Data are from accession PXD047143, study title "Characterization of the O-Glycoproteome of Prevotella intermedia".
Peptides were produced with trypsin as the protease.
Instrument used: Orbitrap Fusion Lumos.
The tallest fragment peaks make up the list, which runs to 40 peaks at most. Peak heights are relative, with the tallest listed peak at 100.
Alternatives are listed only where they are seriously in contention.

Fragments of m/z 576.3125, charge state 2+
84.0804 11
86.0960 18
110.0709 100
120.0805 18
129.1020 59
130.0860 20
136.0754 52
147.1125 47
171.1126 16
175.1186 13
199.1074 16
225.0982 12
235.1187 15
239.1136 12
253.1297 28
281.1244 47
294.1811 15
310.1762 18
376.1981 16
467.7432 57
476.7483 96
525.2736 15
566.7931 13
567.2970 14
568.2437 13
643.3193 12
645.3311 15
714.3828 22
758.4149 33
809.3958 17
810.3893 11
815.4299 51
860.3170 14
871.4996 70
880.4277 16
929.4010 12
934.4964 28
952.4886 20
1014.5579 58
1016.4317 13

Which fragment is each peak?
y_1 = 175.1186, y_5 = 645.3311, y_6 = 758.4149, y_7 = 871.4996, y_8 = 1014.5579, b_2 = 281.1244, b_3-H2O = 376.1981, a_2 = 253.1297, Imm-L/I = 86.0960, Imm-H = 110.0709

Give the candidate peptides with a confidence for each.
{"HE[Methyl]ILNENIR": 0.90}